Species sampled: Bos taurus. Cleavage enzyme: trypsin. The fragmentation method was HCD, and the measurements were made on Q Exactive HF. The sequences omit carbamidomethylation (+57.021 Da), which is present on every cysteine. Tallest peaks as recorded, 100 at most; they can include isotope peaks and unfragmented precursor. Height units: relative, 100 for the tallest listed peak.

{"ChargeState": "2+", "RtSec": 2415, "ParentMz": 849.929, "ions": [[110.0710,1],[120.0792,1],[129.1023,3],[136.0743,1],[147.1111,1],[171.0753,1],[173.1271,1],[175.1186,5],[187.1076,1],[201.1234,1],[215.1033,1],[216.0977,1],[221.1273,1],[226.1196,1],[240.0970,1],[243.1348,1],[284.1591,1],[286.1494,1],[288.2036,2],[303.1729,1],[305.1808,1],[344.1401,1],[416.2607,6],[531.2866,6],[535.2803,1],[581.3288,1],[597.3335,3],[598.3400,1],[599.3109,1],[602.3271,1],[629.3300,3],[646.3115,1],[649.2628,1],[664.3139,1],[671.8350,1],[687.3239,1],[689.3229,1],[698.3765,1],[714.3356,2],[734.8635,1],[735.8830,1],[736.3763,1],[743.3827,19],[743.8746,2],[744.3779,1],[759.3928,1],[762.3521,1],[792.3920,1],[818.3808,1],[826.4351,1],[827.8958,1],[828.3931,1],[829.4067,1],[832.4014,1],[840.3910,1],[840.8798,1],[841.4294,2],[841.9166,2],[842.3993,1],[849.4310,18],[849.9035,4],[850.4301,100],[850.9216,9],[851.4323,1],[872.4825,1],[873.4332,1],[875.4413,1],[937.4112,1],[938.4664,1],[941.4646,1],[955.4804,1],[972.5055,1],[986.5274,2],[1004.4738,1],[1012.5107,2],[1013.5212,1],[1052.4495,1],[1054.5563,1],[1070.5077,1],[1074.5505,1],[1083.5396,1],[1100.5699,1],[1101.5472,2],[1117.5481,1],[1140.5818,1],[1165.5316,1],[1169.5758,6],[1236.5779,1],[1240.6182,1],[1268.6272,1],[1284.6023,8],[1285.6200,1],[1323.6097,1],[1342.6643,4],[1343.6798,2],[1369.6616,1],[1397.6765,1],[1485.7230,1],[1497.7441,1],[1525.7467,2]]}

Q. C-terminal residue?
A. Arginine [R].

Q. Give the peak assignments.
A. 175.1186: y1; 288.2036: y2; 597.3335: y5; 698.3765: y6; 826.4351: y7; 1012.5107: y8; 1140.5818: y9; 1268.6272: y10; 1397.6765: y11; 687.3239: b6; 171.0753: b2-H2O; 284.1591: b3-H2O; 841.4294: prec-NH3 2+; 598.3400: y5 iso1; 1013.5212: y8 iso1

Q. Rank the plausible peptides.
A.
* TSLEQQWQTPPDLR: 99%